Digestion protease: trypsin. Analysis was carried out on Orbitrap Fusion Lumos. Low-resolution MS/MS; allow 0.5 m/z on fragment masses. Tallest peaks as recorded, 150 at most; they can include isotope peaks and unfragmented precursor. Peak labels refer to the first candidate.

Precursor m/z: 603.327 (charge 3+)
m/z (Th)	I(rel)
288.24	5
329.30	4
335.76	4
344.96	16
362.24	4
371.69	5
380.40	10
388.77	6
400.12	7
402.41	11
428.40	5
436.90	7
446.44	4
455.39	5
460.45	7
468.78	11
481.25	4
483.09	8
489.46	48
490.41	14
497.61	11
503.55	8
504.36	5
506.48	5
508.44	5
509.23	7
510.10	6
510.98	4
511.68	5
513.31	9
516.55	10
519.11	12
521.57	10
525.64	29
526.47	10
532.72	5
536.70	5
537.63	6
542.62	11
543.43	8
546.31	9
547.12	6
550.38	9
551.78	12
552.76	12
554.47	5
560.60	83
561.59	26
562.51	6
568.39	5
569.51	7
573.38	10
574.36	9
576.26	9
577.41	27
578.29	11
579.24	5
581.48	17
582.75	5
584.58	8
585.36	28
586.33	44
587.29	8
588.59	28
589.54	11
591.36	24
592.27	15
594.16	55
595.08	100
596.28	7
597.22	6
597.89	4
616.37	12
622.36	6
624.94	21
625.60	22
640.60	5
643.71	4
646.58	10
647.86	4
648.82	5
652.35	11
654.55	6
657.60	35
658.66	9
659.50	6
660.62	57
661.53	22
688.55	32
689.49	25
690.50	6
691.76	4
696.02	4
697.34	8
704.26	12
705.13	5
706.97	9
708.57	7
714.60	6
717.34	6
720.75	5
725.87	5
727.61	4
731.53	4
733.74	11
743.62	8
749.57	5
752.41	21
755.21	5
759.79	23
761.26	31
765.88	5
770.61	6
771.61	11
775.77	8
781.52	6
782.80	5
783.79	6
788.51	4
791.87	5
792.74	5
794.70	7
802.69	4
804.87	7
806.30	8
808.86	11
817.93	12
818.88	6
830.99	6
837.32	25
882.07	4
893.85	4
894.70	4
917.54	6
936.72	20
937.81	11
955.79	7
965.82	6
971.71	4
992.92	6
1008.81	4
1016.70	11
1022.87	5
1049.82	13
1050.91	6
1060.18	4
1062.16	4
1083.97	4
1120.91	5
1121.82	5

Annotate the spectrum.
402.41 → y3
489.46 → y4
560.60 → y5
688.55 → y6
380.40 → y7 2+
594.16 → y11 2+
936.72 → b8
1049.82 → b9
525.64 → b9 2+
624.94 → b11 2+
660.62 → b12 2+
704.26 → b13 2+
761.26 → b14 2+
490.41 → y4 isotope
561.59 → y5 isotope
937.81 → b8 isotope
1050.91 → b9 isotope

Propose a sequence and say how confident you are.
ILEEHNSLLAQASNLR, 0.99

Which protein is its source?
DNA topoisomerase (ATP-hydrolyzing) (SELMODRAFT_126010, D8SVR4), residues 467 to 482.